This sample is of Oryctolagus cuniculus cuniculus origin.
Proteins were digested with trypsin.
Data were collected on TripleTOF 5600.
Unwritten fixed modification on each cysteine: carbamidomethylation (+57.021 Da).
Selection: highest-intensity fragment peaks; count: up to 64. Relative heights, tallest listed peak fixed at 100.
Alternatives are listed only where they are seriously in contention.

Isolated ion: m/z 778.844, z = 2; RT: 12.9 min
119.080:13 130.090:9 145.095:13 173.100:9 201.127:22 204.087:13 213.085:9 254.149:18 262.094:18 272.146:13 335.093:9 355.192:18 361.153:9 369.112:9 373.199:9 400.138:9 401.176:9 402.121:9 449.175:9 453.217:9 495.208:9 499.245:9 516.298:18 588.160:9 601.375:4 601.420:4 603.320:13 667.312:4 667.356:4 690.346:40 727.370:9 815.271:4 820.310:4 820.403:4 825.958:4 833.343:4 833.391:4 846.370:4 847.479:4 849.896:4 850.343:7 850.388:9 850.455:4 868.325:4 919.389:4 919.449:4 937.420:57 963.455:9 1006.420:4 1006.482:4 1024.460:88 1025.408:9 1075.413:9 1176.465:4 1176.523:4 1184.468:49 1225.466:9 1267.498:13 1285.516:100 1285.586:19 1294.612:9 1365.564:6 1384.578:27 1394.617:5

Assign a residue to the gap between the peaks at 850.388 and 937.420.
It works out to 87.032, which fits serine (S) (residue mass 87.032).

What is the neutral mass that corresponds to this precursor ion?
Applying (m/z − 1.00728) × 2 yields 1555.673 Da.

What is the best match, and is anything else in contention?
ATVTCSSCSSNINR (high)

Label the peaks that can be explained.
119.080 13 ?
130.090 9 ?
145.095 13 a2
173.100 9 ?
201.127 22 ?
204.087 13 ?
213.085 9 ?
254.149 18 b3-H2O
262.094 18 ?
272.146 13 ?
335.093 9 ?
355.192 18 b4-H2O
361.153 9 internal VTC
369.112 9 ?
373.199 9 ?
400.138 9 ?
401.176 9 ?
402.121 9 ?
449.175 9 ?
453.217 9 ?
495.208 9 ?
499.245 9 ?
516.298 18 y4
588.160 9 ?
601.375 4 ?
601.420 4 ?
603.320 13 y5
667.312 4 ?
667.356 4 ?
690.346 40 y6
727.370 9 ?
815.271 4 ?
820.310 4 ?
820.403 4 ?
825.958 4 ?
833.343 4 y7-NH3
833.391 4 ?
846.370 4 ?
847.479 4 ?
849.896 4 ?
850.343 7 ?
850.388 9 y7
850.455 4 ?
868.325 4 ?
919.389 4 y8-H2O
919.449 4 ?
937.420 57 y8
963.455 9 ?
1006.420 4 y9-H2O
1006.482 4 ?
1024.460 88 y9
1025.408 9 ?
1075.413 9 ?
1176.465 4 ?
1176.523 4 ?
1184.468 49 y10
1225.466 9 ?
1267.498 13 y11-H2O
1285.516 100 y11
1285.586 19 ?
1294.612 9 ?
1365.564 6 b13-NH3
1384.578 27 y12
1394.617 5 ?

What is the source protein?
Bactericidal permeability-increasing protein (BPI, Q28739), residues 118 to 131 (other genes whose proteins hold it: 1).

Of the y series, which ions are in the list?
y4, y5, y6, y7, y8, y9, y10, y11 and y12.